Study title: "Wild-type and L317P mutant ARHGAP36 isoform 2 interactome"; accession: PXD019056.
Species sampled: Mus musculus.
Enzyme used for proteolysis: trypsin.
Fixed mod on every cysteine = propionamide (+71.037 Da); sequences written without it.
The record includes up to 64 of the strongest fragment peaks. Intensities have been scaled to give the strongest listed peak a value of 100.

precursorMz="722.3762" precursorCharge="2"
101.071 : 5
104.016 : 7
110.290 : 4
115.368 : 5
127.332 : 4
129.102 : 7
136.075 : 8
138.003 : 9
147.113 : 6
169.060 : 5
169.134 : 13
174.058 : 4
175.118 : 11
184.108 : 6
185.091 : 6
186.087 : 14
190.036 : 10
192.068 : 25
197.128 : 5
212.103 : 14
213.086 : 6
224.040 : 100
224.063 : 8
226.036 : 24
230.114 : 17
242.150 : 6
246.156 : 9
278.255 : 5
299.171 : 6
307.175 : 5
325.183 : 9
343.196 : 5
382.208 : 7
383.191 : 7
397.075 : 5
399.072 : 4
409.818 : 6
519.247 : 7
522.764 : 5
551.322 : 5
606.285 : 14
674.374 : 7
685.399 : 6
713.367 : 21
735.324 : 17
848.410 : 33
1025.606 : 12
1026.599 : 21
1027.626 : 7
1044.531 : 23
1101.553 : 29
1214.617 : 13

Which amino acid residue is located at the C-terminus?
R, arginine.

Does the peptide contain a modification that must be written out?
No modifications to list.

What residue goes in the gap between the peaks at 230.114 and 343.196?
A gap of 113.082 fits leucine or isoleucine (L/I), residue mass 113.084.

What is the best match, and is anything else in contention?
1) QTLGPVLESSGEAR, 0.99

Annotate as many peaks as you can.
101.071 is a1 | 169.134 is int(PV-CO) | 175.118 is y1 | 197.128 is int(PV) | 212.103 is b2-H2O | 213.086 is b2-NH3 | 230.114 is b2 | 246.156 is y2 | 325.183 is b3-H2O | 343.196 is b3 | 382.208 is b4-H2O | 383.191 is b4-NH3 | 519.247 is y5 | 522.764 is y10^2 | 606.285 is y6 | 713.367 is prec-H2O^2 | 735.324 is y7 | 848.410 is y8 | 1044.531 is y10 | 1101.553 is y11 | 1214.617 is y12

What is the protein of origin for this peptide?
Oxysterol-binding protein-related protein 3 (Osbpl3, Q9DBS9), residues 464 to 477; the same sequence is also encoded elsewhere (other genes: 1).